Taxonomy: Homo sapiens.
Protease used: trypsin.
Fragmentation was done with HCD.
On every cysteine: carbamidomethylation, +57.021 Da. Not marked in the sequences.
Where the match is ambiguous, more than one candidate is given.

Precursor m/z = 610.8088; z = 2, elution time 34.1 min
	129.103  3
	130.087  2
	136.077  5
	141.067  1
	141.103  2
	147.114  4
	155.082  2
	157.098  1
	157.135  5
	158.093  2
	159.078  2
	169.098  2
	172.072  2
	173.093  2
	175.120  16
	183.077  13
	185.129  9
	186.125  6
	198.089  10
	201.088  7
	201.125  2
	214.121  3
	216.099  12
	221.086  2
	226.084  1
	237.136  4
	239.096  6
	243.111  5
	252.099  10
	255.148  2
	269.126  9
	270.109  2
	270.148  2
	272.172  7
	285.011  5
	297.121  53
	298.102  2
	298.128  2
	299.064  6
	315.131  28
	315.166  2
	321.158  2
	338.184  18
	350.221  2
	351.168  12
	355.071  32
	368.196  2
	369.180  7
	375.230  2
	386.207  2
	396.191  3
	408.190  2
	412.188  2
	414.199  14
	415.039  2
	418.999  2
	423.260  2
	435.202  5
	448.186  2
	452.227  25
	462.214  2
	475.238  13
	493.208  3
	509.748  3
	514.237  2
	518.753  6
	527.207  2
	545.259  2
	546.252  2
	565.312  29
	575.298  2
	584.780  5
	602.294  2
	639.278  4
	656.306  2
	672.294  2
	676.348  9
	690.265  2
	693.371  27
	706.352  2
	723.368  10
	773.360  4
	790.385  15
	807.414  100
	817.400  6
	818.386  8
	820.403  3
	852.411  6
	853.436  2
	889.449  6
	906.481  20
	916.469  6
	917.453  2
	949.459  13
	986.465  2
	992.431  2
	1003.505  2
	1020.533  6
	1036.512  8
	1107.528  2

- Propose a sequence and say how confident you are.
  [+42.0106]-GTNVNQLNYR [near certain, 99%]

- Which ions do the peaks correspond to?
  136.077: Y immonium, 158.093: y1-NH3, 173.093: a2, 175.120: y1, 183.077: b2-H2O, 186.125: internal NV-CO, 198.089: internal TN-H2O, 201.088: b2, 214.121: internal NV, 216.099: internal TN, 243.111: internal NQ, 297.121: b3-H2O, 298.102: b3-NH3, 315.131: b3, 315.166: internal TNV, 321.158: y2-NH3, 338.184: y2, 386.207: a4, 396.191: b4-H2O, 414.199: b4, 435.202: y3-NH3, 452.227: y3, 565.312: y4, 602.294: prec-NH3 2+, 639.278: b6-NH3, 656.306: b6, 676.348: y5-NH3, 693.371: y5, 790.385: y6-NH3, 807.414: y6, 889.449: y7-NH3, 906.481: y7, 1003.505: y8-NH3, 1020.533: y8